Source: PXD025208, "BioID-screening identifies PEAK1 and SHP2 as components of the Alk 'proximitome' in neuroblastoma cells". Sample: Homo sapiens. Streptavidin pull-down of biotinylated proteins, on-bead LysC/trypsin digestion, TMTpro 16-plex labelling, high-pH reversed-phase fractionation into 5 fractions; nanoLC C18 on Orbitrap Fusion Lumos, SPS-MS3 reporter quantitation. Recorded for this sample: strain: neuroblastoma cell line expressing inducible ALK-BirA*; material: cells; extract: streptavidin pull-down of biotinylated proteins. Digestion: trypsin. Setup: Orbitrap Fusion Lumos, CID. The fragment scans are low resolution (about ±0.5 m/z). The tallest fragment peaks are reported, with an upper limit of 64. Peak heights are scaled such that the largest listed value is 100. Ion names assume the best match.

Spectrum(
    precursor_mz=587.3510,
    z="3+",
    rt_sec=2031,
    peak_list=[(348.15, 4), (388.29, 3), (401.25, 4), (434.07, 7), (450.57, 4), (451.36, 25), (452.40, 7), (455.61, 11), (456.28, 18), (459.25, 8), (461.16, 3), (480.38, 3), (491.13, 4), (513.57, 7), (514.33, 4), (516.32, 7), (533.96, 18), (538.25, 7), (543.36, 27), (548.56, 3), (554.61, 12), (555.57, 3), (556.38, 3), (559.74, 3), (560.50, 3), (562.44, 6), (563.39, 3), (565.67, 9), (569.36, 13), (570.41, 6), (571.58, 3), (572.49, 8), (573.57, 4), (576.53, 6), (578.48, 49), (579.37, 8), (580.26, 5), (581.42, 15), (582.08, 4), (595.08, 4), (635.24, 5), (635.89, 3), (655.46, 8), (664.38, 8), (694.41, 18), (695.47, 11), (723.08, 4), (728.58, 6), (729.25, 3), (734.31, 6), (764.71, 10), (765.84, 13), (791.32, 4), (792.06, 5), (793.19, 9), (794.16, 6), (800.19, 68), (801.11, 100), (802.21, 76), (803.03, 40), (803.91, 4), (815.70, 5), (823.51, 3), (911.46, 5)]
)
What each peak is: 451.36 (y1); 694.41 (y3); 823.51 (y4); 664.38 (y6(2+)); 533.96 (b4(2+)); 581.42 (precursor-18(3+)); 452.40 (y1 M+1); 695.47 (y3 M+1)
Best hit: [TMTpro]-EK[TMTpro]AENEK[TMTpro], high
Modifications: a TMTpro tag on the N-terminus, a TMTpro tag on K2 and a TMTpro tag on K7; Calculated mass: 1759.0297 Da; Mass error: +0.8 ppm; Intensity explained: 14%; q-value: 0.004; Taxon: Homo sapiens; Precursor neutral mass: 1759.031 Da